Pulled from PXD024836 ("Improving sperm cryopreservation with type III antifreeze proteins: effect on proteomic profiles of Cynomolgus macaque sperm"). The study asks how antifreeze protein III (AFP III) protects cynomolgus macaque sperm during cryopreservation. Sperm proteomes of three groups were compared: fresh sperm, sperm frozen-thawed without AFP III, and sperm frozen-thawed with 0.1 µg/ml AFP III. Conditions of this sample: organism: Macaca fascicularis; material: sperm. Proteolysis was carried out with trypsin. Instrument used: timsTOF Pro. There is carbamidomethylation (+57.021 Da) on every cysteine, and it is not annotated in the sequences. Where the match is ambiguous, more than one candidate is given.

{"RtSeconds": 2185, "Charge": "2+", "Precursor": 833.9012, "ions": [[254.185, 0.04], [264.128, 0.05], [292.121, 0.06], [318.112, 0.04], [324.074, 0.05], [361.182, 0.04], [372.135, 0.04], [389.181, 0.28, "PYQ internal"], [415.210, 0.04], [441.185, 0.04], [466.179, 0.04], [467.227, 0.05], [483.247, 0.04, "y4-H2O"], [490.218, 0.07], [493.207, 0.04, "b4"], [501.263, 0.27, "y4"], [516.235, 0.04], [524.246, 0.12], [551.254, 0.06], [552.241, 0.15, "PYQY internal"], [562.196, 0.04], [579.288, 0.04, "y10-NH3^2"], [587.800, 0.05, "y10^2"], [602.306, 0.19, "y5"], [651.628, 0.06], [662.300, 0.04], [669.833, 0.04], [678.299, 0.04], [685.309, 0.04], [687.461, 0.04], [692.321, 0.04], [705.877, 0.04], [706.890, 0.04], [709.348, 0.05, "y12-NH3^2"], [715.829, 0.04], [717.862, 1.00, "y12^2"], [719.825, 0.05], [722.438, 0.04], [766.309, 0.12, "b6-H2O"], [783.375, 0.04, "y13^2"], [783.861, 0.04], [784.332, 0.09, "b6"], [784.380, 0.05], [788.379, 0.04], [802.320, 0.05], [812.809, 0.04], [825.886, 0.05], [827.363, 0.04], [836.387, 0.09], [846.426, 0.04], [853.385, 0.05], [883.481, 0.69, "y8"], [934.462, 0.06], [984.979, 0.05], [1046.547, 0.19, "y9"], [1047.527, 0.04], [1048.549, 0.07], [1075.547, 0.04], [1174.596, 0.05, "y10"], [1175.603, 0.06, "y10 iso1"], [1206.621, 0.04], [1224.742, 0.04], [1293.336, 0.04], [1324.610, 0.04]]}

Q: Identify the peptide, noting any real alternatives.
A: TMPYQYPALTPEQK
Estimated confidence: 0.99

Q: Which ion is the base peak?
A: The peak at m/z 717.862 belongs to y12^2, i.e. the last 12 residues (PYQYPALTPEQK), charge 2+.

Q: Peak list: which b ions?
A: b4 and b6.